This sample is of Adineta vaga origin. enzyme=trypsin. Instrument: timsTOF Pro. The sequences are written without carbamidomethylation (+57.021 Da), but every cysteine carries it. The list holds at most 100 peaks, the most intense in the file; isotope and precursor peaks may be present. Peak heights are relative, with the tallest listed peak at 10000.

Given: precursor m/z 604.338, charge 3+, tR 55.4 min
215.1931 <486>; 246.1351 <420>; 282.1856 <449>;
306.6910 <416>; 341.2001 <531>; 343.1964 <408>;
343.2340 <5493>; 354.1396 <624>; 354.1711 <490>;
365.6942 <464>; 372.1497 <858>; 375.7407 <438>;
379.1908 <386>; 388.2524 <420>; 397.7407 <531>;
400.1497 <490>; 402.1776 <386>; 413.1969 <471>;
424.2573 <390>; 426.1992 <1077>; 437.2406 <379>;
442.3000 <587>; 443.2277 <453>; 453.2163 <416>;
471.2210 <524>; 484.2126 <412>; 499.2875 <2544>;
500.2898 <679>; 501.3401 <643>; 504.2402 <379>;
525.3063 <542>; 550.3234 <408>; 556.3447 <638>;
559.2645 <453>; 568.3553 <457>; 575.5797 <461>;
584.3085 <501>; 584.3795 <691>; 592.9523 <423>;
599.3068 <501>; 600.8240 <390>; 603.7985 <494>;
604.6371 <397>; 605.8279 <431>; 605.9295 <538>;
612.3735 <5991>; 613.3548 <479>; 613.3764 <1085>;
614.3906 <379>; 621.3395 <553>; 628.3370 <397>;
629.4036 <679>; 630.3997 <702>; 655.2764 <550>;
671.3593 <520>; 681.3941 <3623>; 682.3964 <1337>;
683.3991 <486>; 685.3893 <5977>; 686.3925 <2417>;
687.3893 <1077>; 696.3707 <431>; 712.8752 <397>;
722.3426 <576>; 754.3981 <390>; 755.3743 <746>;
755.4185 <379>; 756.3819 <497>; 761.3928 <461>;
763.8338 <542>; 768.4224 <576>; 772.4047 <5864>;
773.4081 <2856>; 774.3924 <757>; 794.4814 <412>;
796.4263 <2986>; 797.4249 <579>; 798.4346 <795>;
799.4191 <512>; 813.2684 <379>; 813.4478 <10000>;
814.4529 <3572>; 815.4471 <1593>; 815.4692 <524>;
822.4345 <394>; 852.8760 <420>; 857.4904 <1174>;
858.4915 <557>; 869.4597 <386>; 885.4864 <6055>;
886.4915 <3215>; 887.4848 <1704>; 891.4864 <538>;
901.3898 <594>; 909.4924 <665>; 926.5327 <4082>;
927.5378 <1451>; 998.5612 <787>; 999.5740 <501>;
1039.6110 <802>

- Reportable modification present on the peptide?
  No, none.

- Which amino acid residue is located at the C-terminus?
  Lysine, i.e. K.

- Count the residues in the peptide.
  Its length is 15 residues.

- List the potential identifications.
  #1 KLEQLCIIQENVPVK (very strong, 99%)

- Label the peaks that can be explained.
  343.2340 y3 +PVK, 442.3000 y4 +V, 556.3447 y5 +N, 685.3893 y6 +E, 343.1964 y6^2, 813.4478 y7 +Q, 926.5327 y8 +I, 1039.6110 y9 +I, 499.2875 b4, 612.3735 b5 +L, 306.6910 b5^2, 772.4047 b6 +C, 885.4864 b7 +I, 998.5612 b8 +I, 628.3370 b10^2 +QE, 796.4263 y7-17, 909.4924 y8-17, 754.3981 b6-18, 755.3743 b6-17, 584.3795 a5, 857.4904 a7, 354.1396 internal QEN-18, 372.1497 internal QEN, 402.1776 internal QLC, 471.2210 internal QENV, 500.2898 internal LCII, 613.3764 b5 isotope, 686.3925 y6 isotope, 756.3819 b6-17 isotope, 773.4081 b6 isotope, 797.4249 y7-17 isotope, 814.4529 y7 isotope, 858.4915 a7 isotope, 886.4915 b7 isotope, 927.5378 y8 isotope